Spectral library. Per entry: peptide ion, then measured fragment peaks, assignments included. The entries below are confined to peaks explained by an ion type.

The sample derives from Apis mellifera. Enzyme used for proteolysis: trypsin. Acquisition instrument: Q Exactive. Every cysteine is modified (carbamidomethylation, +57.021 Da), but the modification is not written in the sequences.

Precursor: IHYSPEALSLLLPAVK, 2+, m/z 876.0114
110.072 <0.50> "H immonium"
129.102 <0.31> "y1-H2O"
130.086 <0.06> "y1-NH3"
136.076 <0.31> "Y immonium"
147.113 <0.22> "y1"
223.155 <0.18> "a2"
251.150 <1.00> "b2"
268.166 <0.09> "internal-PAV"
411.222 <0.06> "internal-PEAL"
414.211 <0.52> "b3"
414.271 <0.53> "y4"
527.354 <0.06> "y5"
640.434 <0.06> "y6"
798.370 <0.08> "b7"
1224.653 <0.13> "b11"
1250.773 <0.09> "y12"
1337.788 <0.11> "y13"
Est. probability: 99%

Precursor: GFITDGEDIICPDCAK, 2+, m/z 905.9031
120.081 <0.34> "F immonium"
129.102 <0.24> "y1-H2O"
130.087 <0.09> "y1-NH3"
147.113 <0.22> "y1"
177.102 <0.26> "a2"
201.123 <0.58> "y2-NH3"
205.097 <0.28> "b2"
373.116 <0.07> "internal-CPD"
378.180 <0.23> "y3"
444.156 <0.09> "internal-PDCA"
493.208 <0.08> "y4"
590.257 <1.00> "y5"
733.265 <0.13> "y6-NH3"
750.289 <0.81> "y6"
863.373 <0.47> "y7"
976.452 <0.12> "y8"
1091.469 <0.10> "y9"
1277.531 <0.12> "y11"
1392.558 <0.14> "y12"
1493.619 <0.12> "y13"
Est. probability: 99%

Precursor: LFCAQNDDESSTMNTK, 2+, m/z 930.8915
120.081 <0.65> "F immonium"
129.102 <0.98> "y1-H2O"
130.087 <0.41> "y1-NH3"
133.043 <0.99> "C(cam) immonium"
147.113 <0.80> "y1"
233.165 <1.00> "a2"
248.161 <0.55> "y2"
261.161 <0.57> "b2"
362.207 <0.59> "y3"
421.192 <0.53> "b3"
493.249 <0.65> "y4"
594.291 <0.26> "y5"
681.328 <0.29> "y6"
768.363 <0.77> "y7"
897.408 <0.29> "y8"
1012.436 <0.47> "y9"
1241.503 <0.84> "y11"
1352.518 <0.30> "y12-NH3"
1440.615 <0.34> "y13"
Est. probability: 99%